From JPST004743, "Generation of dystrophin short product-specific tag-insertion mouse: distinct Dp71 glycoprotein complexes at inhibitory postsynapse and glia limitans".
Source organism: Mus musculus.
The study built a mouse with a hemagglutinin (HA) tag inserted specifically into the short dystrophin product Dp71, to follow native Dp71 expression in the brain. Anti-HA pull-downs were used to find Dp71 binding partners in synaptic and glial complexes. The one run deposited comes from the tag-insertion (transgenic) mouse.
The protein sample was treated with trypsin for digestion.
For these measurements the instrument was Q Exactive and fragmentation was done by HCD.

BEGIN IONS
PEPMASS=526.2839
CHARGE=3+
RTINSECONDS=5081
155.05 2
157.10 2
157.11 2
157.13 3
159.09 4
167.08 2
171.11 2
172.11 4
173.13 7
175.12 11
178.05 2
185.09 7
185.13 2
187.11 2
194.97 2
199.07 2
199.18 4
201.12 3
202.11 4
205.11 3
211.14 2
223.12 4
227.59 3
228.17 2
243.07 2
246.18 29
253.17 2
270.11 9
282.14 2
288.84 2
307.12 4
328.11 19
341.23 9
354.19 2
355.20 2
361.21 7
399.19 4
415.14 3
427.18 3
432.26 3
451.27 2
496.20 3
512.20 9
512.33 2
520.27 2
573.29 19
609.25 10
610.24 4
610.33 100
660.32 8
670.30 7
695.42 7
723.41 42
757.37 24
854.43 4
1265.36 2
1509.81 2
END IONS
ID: ALRPGDLPPSPDDVK (0.99)
PTMs: none | Theoretical neutral mass: 1575.8257 Da | Matched intensity: 76% | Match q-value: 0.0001 | Order not fixed by the main ion series: A1-L2, P4-D6, P11-D12, V14-K15
Labelled peaks: 246.18: y2 | 361.21: y3 | 573.29: y5 | 660.32: y6 | 757.37: y7 | 854.43: y8 | 185.13: b2 | 341.23: b3 | 610.33: b6 | 723.41: b7 | 228.17: y2-H2O | 157.13: a2 | 695.42: a7 | 157.10: int. PS-CO | 167.08: int. PS-H2O | 185.09: int. PS | 211.14: int. LP | 270.11: int. PGD | 282.14: int. PPS | 328.11: int. PDD | 415.14: int. SPDD | 427.18: int. PDDV | 512.20: int. PSPDD | 609.25: int. PPSPDD